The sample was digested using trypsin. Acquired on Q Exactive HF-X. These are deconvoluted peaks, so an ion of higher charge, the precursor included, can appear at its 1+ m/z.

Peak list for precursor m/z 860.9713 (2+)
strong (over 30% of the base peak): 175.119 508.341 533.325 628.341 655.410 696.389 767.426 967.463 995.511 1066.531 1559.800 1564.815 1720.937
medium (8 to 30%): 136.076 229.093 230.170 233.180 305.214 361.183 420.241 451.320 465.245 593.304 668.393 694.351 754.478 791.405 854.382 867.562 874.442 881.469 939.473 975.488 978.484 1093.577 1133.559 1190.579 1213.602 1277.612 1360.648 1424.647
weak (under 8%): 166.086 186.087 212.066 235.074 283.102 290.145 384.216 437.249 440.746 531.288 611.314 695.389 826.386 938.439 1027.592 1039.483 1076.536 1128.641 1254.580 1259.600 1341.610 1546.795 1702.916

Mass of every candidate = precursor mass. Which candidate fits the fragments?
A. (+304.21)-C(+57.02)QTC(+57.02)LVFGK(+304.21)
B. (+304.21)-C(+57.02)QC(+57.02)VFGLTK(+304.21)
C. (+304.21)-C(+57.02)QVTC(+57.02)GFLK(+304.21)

Option A. Matched b and y ions per candidate: 14 for A, 4 for B and 4 for C.

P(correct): 0.99
Ion assignments: 451.32 is y1 | 508.34 is y2 | 655.41 is y3 | 754.48 is y4 | 867.56 is y5 | 1027.59 is y6 | 1128.64 is y7 | 465.25 is b1 | 593.30 is b2 | 694.35 is b3 | 854.38 is b4 | 967.46 is b5 | 1066.53 is b6 | 1213.60 is b7 | 437.25 is a1 | 826.39 is a4 | 939.47 is a5 | 1720.94 is precursor | 305.21 is tag ion